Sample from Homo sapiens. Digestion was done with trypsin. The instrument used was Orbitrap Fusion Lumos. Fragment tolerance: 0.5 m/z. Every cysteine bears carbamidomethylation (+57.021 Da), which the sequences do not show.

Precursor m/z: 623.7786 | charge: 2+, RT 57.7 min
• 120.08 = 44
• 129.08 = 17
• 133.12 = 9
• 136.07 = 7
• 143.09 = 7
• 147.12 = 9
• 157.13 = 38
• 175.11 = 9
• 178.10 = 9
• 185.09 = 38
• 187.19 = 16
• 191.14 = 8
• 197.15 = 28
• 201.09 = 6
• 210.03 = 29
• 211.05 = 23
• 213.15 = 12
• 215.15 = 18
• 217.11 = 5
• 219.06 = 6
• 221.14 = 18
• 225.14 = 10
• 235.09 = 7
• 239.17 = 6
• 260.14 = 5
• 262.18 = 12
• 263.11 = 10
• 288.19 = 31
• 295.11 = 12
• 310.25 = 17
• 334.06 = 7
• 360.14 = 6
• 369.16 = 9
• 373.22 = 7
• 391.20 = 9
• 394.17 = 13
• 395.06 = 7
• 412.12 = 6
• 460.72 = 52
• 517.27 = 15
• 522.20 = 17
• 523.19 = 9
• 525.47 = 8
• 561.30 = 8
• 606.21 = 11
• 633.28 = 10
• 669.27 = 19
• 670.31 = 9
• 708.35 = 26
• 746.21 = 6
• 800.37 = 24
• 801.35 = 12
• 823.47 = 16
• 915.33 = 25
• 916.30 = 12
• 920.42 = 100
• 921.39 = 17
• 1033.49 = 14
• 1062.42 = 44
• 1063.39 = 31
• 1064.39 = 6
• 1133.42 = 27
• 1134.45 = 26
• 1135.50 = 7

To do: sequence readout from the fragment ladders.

The neutral mass calculated from the precursor m/z 623.7786 and charge 2+ is 1245.543 Da.

y ladder (C-terminus first), start = water + proton (19.018):
y1 147.12: +128.10 = K/Q
y2 262.18: +115.06 = D
y3 391.20: +129.02 = E
y4 522.20: +131.00 = M
y5 669.27: +147.07 = F
y6 800.37: +131.10 = M
y7 915.33: +114.96 = D
y8 1062.42: +147.09 = F
y9 1133.42: +71.00 = A
Between the last y ion and the whole peptide (MH+): 113.13 = L/I

The peptide matched here is IAFDMFMEDK; its mass is calculated as 1245.541 Da. The mass differences alone cannot distinguish L from I or K from Q.

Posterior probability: 99%
Fragment ions: {"y_8+": 1062.42, "imm. F": 120.08, "b_2+": 185.09, "a_2+": 157.13, "y_8+ isotope": 1063.39, "y_9+": 1133.42, "y_7+": 915.33, "y_6+": 800.37, "y_5+": 669.27, "y_1-H2O+": 129.08, "y_4+": 522.20, "y_2+": 262.18, "y_7+ isotope": 916.30, "y_6+ isotope": 801.35, "y_3+": 391.20, "y_1+": 147.12, "y_5+ isotope": 670.31, "b_5-NH3+": 561.30, "y_3-H2O+": 373.22}